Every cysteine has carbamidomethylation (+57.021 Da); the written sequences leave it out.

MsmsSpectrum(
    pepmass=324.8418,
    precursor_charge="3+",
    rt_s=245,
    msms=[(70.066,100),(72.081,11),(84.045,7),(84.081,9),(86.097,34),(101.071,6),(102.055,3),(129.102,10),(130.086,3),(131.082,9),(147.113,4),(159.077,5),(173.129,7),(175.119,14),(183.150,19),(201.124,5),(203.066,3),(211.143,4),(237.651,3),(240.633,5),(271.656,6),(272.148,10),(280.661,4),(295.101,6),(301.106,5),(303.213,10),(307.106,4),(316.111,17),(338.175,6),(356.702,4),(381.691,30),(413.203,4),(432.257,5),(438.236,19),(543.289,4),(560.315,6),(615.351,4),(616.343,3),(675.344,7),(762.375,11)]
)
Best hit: PLSDQEKR (high)
Modifications: none
Molecular formula: C40H69N13O15
Precursor mass error: -0.0 ppm
Backbone bonds with an ion: 7 of 7
Measured neutral mass: 971.504 Da
Stretches of unproven order: none
Matched peaks: 175.12 y1, 303.21 y2, 432.26 y3, 560.32 y4, 280.66 y4(2+), 675.34 y5, 338.18 y5(2+), 762.38 y6, 381.69 y6(2+), 438.24 y7(2+), 211.14 b2, 413.20 b4, 543.29 y4-NH3, 271.66 y4-H2O(2+), 272.15 y4-NH3(2+), 183.15 a2, 173.13 int(LS-CO), 201.12 int(LS), 203.07 int(SD), 70.07 immonium P, 84.05 immonium E-H2O, 84.08 immonium K-NH3, 86.10 immonium L/I, 101.07 immonium Q, 102.06 immonium E

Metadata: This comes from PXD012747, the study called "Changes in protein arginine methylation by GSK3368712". Taxon: Homo sapiens. Digestion protease: trypsin. Fragmented using HCD.